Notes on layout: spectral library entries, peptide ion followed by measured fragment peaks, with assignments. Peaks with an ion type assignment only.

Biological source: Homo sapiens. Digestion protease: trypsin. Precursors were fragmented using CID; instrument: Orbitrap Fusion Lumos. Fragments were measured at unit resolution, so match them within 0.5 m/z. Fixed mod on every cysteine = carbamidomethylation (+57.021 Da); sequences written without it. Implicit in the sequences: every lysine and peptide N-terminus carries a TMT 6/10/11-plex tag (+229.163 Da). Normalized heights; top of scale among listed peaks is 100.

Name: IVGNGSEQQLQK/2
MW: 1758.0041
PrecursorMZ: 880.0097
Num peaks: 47
315.28 19 a1
343.32 36 b1
376.27 33 y1
414.33 6 a2
442.40 35 b2
486.36 3 y2-18
487.39 6 y2-17
499.41 16 b3
504.42 32 y2
585.37 5 a4
613.44 25 b4
614.40 3 b4 iso1
617.49 36 y3
670.45 16 b5
708.96 3 y11^2
745.53 19 y4
757.44 19 b6
855.66 18 y5-18
871.42 100 precursor-18^2
873.66 3 y5
886.57 17 b7
1002.65 18 y6
1003.60 3 y6 iso1
1014.60 17 b8
1089.71 14 y7
1128.62 15 y8-18
1142.64 31 b9
1143.59 3 b9 iso1
1146.72 36 y8
1147.67 2 y8 iso1
1227.72 4 a10
1238.64 3 b10-17
1243.69 7 y9-17
1255.77 29 b10
1256.68 4 b10 iso1
1260.71 22 y9
1261.51 4 y9 iso1
1317.74 80 y10
1365.72 4 b11-18
1366.70 5 b11-17
1383.79 49 b11
1384.83 5 b11 iso1
1398.84 4 y11-18
1399.82 11 y11-17
1400.87 5 y11-17 iso1
1416.85 90 y11
1417.72 11 y11 iso1
Confidence: near certain

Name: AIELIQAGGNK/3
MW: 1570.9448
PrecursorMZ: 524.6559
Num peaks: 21
338.44 15 y5^2
376.29 14 y1
377.31 4 y1 iso1
385.55 40 b5^2
402.51 17 y6^2
449.62 36 b6^2
473.31 3 y2-17
485.22 100 b7^2
490.35 12 y2
491.29 5 y2 iso1
513.72 71 b8^2
519.01 16 precursor-18^3
530.33 3 y3-17
542.17 15 b9^2
547.38 24 y3
587.40 9 y4-17
604.41 34 y4
656.48 12 b4
675.49 12 y5
769.56 11 b5
897.65 6 b6
Confidence: near certain

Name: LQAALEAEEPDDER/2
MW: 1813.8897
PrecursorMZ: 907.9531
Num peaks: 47
286.24 2 y2-18
287.17 2 y2-17
304.25 44 y2
315.41 4 a1
343.30 9 b1
419.21 15 y3
443.30 2 a2
471.42 20 b2
514.43 7 a3
542.37 15 b3
613.45 30 b4
631.30 52 y5
632.32 2 y5 iso1
726.52 29 b5
727.47 2 b5 iso1
742.33 5 y6-18
760.37 26 y6
855.58 44 b6
856.61 2 b6 iso1
889.43 8 y7
890.43 3 y7 iso1
899.26 10 precursor-18^2
926.66 21 b7
960.47 34 y8
961.31 1 y8 iso1
1027.65 3 a8
1055.66 49 b8
1056.75 2 b8 iso1
1071.44 6 y9-18
1089.44 19 y9
1156.70 6 a9
1184.77 100 b9
1202.60 16 y10
1273.55 20 y11
1274.55 2 y11 iso1
1344.67 25 y12
1396.78 33 b11
1397.82 2 b11 iso1
1454.71 4 y13-18
1455.64 9 y13-17
1456.56 1 y13-17 iso1
1472.71 21 y13
1473.74 1 y13 iso1
1493.90 3 b12-18
1511.80 97 b12
1512.78 6 b12 iso1
1640.78 9 b13
Confidence: near certain

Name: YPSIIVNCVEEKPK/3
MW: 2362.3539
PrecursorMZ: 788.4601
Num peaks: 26
365.29 10 a1
376.31 33 y1
393.31 24 b1
415.90 10 y3^2
455.37 4 y2-18
473.41 33 y2
480.42 8 y4^2
674.49 7 y7^2
690.53 12 b4
731.66 6 y8^2
780.96 6 y9^2
803.60 12 b5
830.72 7 y3
837.53 9 y10^2
902.70 7 b6
946.13 49 b12^2
959.74 6 y4
977.28 11 y13-18^2
986.17 100 y13^2
994.59 5 b13^2
1016.69 4 b7
1088.72 13 y5
1347.80 4 y7
1404.73 4 b10
1461.94 6 y8
1533.81 4 b11
Confidence: near certain